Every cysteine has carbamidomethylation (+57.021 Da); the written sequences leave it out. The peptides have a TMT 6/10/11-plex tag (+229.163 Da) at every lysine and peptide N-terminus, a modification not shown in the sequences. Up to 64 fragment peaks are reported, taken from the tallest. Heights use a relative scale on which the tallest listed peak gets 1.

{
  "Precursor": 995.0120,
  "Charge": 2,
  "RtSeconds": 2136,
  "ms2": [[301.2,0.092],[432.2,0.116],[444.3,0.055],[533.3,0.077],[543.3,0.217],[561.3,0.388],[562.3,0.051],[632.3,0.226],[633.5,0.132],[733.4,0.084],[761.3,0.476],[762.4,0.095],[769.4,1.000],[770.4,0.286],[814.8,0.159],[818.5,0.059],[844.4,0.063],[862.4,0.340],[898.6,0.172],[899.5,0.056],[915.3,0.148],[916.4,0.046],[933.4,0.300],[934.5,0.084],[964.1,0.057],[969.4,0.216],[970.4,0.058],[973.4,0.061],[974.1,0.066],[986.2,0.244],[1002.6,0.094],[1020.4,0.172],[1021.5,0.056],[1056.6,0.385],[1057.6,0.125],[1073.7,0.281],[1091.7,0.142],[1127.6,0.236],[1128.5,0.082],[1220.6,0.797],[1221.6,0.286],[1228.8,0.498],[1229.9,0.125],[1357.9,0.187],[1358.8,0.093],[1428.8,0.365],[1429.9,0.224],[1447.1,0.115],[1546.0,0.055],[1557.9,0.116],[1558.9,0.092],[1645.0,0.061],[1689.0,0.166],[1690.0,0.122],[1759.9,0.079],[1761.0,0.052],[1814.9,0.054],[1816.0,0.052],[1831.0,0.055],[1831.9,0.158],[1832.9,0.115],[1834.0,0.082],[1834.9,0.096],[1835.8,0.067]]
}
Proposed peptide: AMEAETASAEPEVVLGR (99%)
Modifications: only the fixed ones; Molecular formula: C81[13C]4H142N21[15N]O30S; Monoisotopic mass: 1988.0087 Da; Intensity explained: 87%; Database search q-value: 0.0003; Protein: Leucine-rich repeat and fibronectin type III domain-containing protein 1 (LRFN1, Q9P244); Observed mass: 1988.009 Da; Order not fixed by the main ion series: P11-V13, V14-G16
What each peak is: 301.2 -> b1, 432.2 -> b2, 444.3 -> y4, 533.3 -> a3, 543.3 -> y5 or b3-H2O, 561.3 -> b3, 562.3 -> b3 iso1, 632.3 -> b4, 733.4 -> a5, 761.3 -> b5, 762.4 -> b5 iso1, 769.4 -> y7, 770.4 -> y7 iso1, 844.4 -> b6-H2O, 862.4 -> b6, 898.6 -> y8, 899.5 -> y8 iso1, 915.3 -> b7-H2O, 916.4 -> b7-H2O iso1, 933.4 -> b7, 934.5 -> b7 iso1, 969.4 -> y9, 970.4 -> y9 iso1, 986.2 -> p-H2O 2+, 1002.6 -> b8-H2O, 1020.4 -> b8, 1021.5 -> b8 iso1, 1056.6 -> y10, 1057.6 -> y10 iso1, 1073.7 -> b9-H2O, 1091.7 -> b9, 1127.6 -> y11, 1128.5 -> y11 iso1, 1220.6 -> b10, 1221.6 -> b10 iso1, 1228.8 -> y12, 1229.9 -> y12 iso1, 1357.9 -> y13, 1358.8 -> y13 iso1, 1428.8 -> y14, 1429.9 -> y14 iso1, 1546.0 -> b13, 1557.9 -> y15, 1558.9 -> y15 iso1, 1689.0 -> y16, 1690.0 -> y16 iso1, 1814.9 -> b16, 1816.0 -> b16 iso1

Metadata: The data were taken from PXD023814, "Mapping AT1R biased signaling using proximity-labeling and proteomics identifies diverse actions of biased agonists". The sample derives from Homo sapiens. The digesting enzyme was trypsin. Frag. method: CID. Fragment m/z values are accurate only to about 0.5.